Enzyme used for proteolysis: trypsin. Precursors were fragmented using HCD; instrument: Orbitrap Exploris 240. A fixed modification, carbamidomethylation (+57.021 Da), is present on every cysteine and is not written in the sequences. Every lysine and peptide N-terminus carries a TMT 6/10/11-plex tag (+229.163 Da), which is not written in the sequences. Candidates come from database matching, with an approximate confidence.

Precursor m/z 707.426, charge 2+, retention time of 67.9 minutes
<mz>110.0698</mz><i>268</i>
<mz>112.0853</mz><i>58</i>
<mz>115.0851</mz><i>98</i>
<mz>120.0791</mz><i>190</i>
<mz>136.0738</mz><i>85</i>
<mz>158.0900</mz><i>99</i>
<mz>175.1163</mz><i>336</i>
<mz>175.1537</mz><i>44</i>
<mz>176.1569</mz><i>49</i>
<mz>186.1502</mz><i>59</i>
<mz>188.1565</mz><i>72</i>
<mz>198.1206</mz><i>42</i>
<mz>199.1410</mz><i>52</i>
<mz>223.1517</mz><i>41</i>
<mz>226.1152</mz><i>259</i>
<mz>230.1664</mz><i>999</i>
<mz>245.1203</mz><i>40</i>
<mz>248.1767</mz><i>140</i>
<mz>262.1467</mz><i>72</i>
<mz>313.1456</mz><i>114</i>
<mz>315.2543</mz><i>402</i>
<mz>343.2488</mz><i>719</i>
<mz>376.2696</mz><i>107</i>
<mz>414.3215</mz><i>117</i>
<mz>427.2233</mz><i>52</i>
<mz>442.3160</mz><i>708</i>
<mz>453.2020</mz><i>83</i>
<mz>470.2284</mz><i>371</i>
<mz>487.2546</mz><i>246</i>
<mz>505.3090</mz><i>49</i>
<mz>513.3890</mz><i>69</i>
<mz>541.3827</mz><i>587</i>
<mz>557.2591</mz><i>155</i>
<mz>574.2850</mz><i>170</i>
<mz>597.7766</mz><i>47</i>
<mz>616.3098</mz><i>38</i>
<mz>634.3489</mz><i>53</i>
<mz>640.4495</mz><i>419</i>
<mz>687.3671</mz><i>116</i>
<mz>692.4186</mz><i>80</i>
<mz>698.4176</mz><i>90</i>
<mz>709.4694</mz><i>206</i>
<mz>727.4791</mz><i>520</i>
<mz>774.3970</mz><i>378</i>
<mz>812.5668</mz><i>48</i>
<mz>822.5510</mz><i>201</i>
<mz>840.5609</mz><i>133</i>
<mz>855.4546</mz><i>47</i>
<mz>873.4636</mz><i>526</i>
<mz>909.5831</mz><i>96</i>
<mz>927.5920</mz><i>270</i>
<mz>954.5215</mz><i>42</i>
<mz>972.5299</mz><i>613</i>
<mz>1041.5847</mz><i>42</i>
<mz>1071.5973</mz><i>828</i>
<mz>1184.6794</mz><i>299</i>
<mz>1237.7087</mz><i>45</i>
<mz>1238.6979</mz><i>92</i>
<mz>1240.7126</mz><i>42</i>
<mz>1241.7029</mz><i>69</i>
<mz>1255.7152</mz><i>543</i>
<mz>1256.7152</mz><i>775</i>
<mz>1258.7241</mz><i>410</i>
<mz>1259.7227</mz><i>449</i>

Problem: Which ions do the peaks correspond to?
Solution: 230.1664 whole tag, 1071.5973 y10, 343.2488 b1, 442.3160 b2, 972.5299 y9, 541.3827 b3, 873.4636 y8, 727.4791 b5, 640.4495 b4, 315.2543 a1, 774.3970 y7, 470.2284 y4-NH3, 175.1163 y1, 927.5920 b7, 226.1152 internal PQ, 487.2546 y4, 709.4694 b5-H2O, 822.5510 b6-H2O, 574.2850 y5, 557.2591 y5-NH3, 840.5609 b6, 414.3215 a2, 687.3671 y6, 313.1456 internal SPQ, 158.0900 y1-NH3, 909.5831 b7-H2O, 698.4176 prec-H2O++, 262.1467 y2, 513.3890 a3, 112.0853 imm R-NH3, 199.1410 internal VV, 812.5668 a6, 855.4546 y8-H2O, 198.1206 internal PQ-CO, 954.5215 y9-H2O, 245.1203 y2-NH3

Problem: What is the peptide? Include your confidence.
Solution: LVVVSISPQSR, very high, 99%

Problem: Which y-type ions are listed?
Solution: y1, y2, y4, y5, y6, y7, y8, y9 and y10.

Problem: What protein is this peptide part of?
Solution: Cytosolic iron-sulfur assembly component 3 (Ciao3, Q7TMW6), residues 111 to 121.